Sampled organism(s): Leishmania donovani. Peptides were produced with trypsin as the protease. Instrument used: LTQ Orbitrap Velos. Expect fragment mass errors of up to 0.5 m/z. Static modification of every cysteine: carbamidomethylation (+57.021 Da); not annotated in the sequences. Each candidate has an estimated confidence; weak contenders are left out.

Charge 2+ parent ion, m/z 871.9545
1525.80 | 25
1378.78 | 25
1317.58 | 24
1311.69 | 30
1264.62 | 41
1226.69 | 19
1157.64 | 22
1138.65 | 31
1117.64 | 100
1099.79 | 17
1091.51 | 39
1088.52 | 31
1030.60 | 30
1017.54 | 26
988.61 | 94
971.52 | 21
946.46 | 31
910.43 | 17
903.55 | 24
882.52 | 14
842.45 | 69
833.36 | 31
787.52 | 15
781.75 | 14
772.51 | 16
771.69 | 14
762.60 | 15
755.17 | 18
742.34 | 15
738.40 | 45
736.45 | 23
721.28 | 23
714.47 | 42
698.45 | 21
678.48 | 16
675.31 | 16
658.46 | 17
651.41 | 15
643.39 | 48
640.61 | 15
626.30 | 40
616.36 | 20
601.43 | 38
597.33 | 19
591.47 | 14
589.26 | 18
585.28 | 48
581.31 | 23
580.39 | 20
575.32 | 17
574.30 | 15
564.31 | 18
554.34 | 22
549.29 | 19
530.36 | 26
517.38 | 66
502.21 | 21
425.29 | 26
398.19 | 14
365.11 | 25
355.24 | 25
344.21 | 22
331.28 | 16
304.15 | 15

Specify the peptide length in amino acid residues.
The peptide has 14 residues.

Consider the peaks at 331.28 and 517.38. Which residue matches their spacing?
The step is 186.10; tryptophan (W) has residue mass 186.08 and matches it.

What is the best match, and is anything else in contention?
{"SNYNFEKPFVWLAK": "99%"}

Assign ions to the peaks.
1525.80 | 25 b12
1378.78 | 25 y11
1317.58 | 24 ?
1311.69 | 30 ?
1264.62 | 41 y10
1226.69 | 19 b10
1157.64 | 22 ?
1138.65 | 31 ?
1117.64 | 100 y9
1099.79 | 17 ?
1091.51 | 39 ?
1088.52 | 31 ?
1030.60 | 30 ?
1017.54 | 26 ?
988.61 | 94 y8
971.52 | 21 ?
946.46 | 31 ?
910.43 | 17 ?
903.55 | 24 ?
882.52 | 14 ?
842.45 | 69 ?
833.36 | 31 ?
787.52 | 15 ?
781.75 | 14 ?
772.51 | 16 ?
771.69 | 14 y12(2+)
762.60 | 15 ?
755.17 | 18 b6
742.34 | 15 ?
738.40 | 45 ?
736.45 | 23 ?
721.28 | 23 ?
714.47 | 42 ?
698.45 | 21 ?
678.48 | 16 ?
675.31 | 16 ?
658.46 | 17 ?
651.41 | 15 ?
643.39 | 48 ?
640.61 | 15 ?
626.30 | 40 b5
616.36 | 20 y5
601.43 | 38 ?
597.33 | 19 ?
591.47 | 14 ?
589.26 | 18 ?
585.28 | 48 ?
581.31 | 23 ?
580.39 | 20 ?
575.32 | 17 ?
574.30 | 15 ?
564.31 | 18 b9(2+)
554.34 | 22 ?
549.29 | 19 ?
530.36 | 26 ?
517.38 | 66 y4
502.21 | 21 ?
425.29 | 26 ?
398.19 | 14 ?
365.11 | 25 b3
355.24 | 25 ?
344.21 | 22 ?
331.28 | 16 y3
304.15 | 15 ?

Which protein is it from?
GTP-binding nuclear protein (RAN, B1A5Z4), residues 154 to 167.

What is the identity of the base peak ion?
It is y9 at m/z 1117.64: the last 9 residues (EKPFVWLAK), charge 1+.

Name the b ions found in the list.
b3, b5, b6, b9, b10 and b12.

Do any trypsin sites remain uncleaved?
None were missed.